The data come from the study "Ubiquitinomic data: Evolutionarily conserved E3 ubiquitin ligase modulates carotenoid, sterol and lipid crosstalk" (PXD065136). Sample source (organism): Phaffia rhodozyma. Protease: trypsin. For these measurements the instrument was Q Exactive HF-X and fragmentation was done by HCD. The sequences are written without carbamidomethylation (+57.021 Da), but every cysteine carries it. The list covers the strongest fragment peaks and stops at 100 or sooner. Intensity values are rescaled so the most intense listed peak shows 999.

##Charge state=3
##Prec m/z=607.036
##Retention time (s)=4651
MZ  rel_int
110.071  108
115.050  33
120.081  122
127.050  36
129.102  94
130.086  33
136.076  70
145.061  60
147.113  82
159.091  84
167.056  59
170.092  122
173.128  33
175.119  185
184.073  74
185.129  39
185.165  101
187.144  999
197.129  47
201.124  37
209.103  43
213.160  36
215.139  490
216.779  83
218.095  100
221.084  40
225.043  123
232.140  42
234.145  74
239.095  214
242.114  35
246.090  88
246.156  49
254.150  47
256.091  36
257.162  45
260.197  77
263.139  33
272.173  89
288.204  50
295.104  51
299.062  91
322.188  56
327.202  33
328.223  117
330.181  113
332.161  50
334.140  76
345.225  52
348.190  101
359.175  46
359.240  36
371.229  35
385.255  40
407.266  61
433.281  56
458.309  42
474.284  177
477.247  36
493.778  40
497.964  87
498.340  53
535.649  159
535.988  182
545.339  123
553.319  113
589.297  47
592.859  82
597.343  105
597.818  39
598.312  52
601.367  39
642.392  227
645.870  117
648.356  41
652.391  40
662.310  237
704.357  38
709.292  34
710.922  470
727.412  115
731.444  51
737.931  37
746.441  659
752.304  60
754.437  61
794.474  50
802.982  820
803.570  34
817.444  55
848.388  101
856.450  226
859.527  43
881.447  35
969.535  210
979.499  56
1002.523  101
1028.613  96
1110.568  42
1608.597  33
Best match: TLLAHVRPVTSVSILGR
Estimated probability: 99%
Mods: none | Molecular formula: C81H143N25O22 | Calculated monoisotopic mass: 1818.0840 Da | Intensity explained: 47% | From protein: WD40 repeat-containing protein (A0A0F7SEN4) | Location: 196-212 | Observed mass: 1818.086 Da | Order not fixed by the main ion series: P8-T10, S11-V12
Fragment matches:
- imm H, 110.071
- VT-CO internal, 173.128
- y1, 175.119
- LA internal, 185.129
- a2, 187.144
- b2-H2O, 197.129
- VT internal, 201.124
- AH internal, 209.103
- b2, 215.139
- y2, 232.140
- LAH internal, 322.188
- b3, 328.223
- y3, 345.225
- SILG internal, 371.229
- y4, 458.309
- y14(3+), 497.964
- y5, 545.339
- y11(2+), 592.859
- y12(2+), 642.392
- y13(2+), 710.922
- y7, 731.444
- y14(2+), 746.441
- b15(2+), 794.474
- y15(2+), 802.982
- y16(2+), 859.527
- y10, 1028.613
Likely interfering peptide: NMLENDILPR, charge 2, m/z 607.81; its peaks: b2 246.090, y2 272.173, b3 359.175, y3 385.255, y4 498.340, y6 727.412, y7 856.450, y8 969.535